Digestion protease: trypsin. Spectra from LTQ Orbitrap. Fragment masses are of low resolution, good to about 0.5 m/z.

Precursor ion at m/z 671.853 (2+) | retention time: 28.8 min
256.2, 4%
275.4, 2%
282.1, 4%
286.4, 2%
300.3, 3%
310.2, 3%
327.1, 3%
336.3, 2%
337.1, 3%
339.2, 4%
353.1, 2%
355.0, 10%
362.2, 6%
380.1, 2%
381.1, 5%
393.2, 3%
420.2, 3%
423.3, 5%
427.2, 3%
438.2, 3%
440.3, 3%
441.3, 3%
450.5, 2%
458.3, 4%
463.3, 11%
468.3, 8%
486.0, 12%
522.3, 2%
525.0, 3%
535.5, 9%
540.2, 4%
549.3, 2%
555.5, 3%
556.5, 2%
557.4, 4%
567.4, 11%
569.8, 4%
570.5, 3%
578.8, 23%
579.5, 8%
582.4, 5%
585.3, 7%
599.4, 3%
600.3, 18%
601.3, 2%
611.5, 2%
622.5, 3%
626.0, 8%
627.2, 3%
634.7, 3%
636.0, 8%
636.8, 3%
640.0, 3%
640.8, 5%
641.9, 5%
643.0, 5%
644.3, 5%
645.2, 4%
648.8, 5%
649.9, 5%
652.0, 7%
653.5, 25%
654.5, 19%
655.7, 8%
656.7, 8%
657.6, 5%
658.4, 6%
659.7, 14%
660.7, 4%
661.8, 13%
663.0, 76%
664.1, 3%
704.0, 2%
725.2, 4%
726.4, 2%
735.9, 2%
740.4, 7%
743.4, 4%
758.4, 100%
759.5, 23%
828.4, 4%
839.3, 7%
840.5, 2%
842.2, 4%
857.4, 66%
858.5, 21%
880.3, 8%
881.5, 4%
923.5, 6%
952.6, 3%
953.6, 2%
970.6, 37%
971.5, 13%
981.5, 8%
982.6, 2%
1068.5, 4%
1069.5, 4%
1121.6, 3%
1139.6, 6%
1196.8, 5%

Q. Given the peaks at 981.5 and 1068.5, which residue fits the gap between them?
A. The gap equals 87.0 and corresponds to serine (S), which has a residue mass of 87.0.

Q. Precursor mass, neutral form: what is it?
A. The m/z less the proton mass (1.00728), all multiplied by 2, is 1341.691 Da.

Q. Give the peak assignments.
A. {"256.2": "b3-H2O", "362.2": "y4", "458.3": "a5", "463.3": "y5", "468.3": "b5-H2O", "486.0": "y10++", "535.5": "y11++", "557.4": "a6", "567.4": "b6-H2O", "578.8": "y12++", "585.3": "b6", "600.3": "y6", "601.3": "y6 isotope", "663.0": "p-H2O++", "740.4": "y8-H2O", "743.4": "b8", "758.4": "y8", "759.5": "y8 isotope", "857.4": "y9", "858.5": "y9 isotope", "880.3": "b9", "881.5": "b9 isotope", "952.6": "y10-H2O", "970.6": "y10", "971.5": "y10 isotope", "981.5": "b10", "982.6": "b10 isotope", "1068.5": "b11", "1121.6": "b12-H2O"}

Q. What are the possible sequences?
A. GESVLVSAHTSAGK - near certain

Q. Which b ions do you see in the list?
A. b6, b8, b9, b10 and b11.

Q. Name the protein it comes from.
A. ATP-dependent RNA helicase DOB1 (MTR4, P47047), residues 164 to 177.

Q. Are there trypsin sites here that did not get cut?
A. No missed cleavages.

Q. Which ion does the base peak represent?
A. The peak at m/z 758.4 is the ion y8, which here means the last 8 residues (SAHTSAGK), charge 1+.